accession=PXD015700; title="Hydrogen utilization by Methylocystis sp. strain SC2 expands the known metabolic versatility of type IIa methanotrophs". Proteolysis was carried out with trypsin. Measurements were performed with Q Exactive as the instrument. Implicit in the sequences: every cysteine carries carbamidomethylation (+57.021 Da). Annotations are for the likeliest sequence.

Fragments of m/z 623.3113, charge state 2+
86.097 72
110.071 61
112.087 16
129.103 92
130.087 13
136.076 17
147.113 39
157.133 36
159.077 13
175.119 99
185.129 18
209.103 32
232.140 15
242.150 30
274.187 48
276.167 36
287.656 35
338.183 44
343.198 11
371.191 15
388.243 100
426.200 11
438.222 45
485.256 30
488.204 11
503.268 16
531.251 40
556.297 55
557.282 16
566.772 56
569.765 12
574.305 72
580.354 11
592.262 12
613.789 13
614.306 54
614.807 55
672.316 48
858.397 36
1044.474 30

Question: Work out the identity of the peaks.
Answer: 175.119 -> y1 | 388.243 -> y3 | 503.268 -> y4 | 574.305 -> y5 | 438.222 -> y8++ | 531.251 -> y10++ | 566.772 -> y11++ | 185.129 -> b2 | 242.150 -> b3 | 371.191 -> b4 | 672.316 -> b7 | 858.397 -> b9 | 485.256 -> y4-H2O | 556.297 -> y5-H2O | 1044.474 -> y10-NH3 | 157.133 -> a2 | 343.198 -> a4 | 614.306 -> p-H2O++ | 614.807 -> p-NH3++ | 86.097 -> imm. L/I | 112.087 -> imm. R-NH3

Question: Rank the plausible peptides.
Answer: LAGESVDADGRR
Confidence: 0.99

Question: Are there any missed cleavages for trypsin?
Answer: Number missed: 1, directly after R11.

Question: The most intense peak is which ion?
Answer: The m/z 388.243 peak is y3, meaning the last 3 residues (GRR), charge 1+.

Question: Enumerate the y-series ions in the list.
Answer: y1, y3, y4, y5, y8, y10 and y11.

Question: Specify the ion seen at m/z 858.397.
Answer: For m/z 858.397, the assignment is b9: the first 9 residues (LAGESVDAD), charge 1+.